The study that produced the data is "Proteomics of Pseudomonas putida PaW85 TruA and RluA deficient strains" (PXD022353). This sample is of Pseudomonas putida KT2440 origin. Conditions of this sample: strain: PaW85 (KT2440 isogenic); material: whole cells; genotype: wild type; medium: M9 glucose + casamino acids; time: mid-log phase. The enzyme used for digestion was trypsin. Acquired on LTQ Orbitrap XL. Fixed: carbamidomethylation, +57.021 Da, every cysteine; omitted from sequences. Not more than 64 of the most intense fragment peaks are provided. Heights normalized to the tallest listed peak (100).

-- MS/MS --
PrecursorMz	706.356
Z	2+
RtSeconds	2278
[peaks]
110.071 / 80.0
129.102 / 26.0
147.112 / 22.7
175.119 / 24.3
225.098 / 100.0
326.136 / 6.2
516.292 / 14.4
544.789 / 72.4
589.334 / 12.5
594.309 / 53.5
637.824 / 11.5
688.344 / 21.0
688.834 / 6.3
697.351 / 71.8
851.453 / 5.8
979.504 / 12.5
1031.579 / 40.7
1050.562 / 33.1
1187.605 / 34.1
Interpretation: HSHAQYVAGNSLK
Probability: 99%
Theoretical neutral mass: 1410.7004 Da
Matched intensity: 71%
Cleavages seen: 7 of 12
Protein: ferroxidase (PP_4856, Q88DG9)
Protein's organism: Pseudomonas putida
Observed mass: 1410.697 Da
Marked peaks: [(110.07, "Imm-H"), (129.10, "y1-H2O"), (147.11, "y1"), (225.10, "b2"), (589.33, "y6"), (594.31, "y11 2+"), (637.82, "y12 2+"), (697.35, "precursor-H2O 2+"), (851.45, "y8"), (979.50, "y9"), (1050.56, "y10"), (1187.61, "y11")]